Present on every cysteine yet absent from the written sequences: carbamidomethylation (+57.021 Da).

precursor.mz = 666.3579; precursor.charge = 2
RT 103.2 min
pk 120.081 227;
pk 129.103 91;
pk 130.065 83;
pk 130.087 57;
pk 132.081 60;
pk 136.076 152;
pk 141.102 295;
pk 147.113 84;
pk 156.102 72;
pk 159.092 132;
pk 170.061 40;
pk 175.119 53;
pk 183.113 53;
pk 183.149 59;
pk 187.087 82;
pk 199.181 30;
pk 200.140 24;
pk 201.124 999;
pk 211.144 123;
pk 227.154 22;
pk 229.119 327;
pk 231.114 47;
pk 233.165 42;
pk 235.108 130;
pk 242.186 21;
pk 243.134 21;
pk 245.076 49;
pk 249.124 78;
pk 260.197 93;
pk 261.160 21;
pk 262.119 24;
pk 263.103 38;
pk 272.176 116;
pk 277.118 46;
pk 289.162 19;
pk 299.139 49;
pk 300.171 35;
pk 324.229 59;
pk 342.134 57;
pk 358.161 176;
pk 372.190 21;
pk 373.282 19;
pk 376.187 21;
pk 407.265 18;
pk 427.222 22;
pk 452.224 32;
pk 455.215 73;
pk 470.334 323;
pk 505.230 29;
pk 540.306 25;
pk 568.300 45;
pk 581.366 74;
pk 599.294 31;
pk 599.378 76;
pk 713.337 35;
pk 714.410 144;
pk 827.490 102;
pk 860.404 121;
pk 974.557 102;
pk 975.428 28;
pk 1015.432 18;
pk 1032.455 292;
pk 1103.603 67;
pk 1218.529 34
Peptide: DIEFIDEPIIK
P(correct): 99%
Modified residues: none; Monoisotopic mass: 1330.7020 Da
Peak assignments: 120.081 = imm F; 129.103 = y1-18; 130.087 = y1-17; 147.113 = y1; 183.149 = internal PI-28; 201.124 = a2; 211.144 = internal PI; 229.119 = b2; 233.165 = internal FI-28; 242.186 = y2-18; 243.134 = internal IE; 245.076 = internal DE; 249.124 = internal EF-28; 260.197 = y2; 261.160 = internal FI; 277.118 = internal EF; 324.229 = internal PII; 358.161 = b3; 373.282 = y3; 376.187 = internal FID; 455.215 = internal IDEP; 470.334 = y4; 505.230 = b4; 581.366 = y5-18; 599.378 = y5; 714.410 = y6; 827.490 = y7; 974.557 = y8; 1103.603 = y9

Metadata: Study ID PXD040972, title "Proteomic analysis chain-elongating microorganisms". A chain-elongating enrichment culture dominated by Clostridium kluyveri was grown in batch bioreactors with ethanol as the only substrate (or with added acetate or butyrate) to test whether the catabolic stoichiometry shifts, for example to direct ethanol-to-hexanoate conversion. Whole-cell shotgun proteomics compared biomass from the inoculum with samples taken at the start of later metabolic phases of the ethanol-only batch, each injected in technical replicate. Sample conditions: organism: Clostridium kluyveri-dominated enrichment culture; material: cell pellet; medium: mineral medium. Proteins were subjected to digestion with trypsin. For these measurements the instrument was Q Exactive and fragmentation was done by HCD.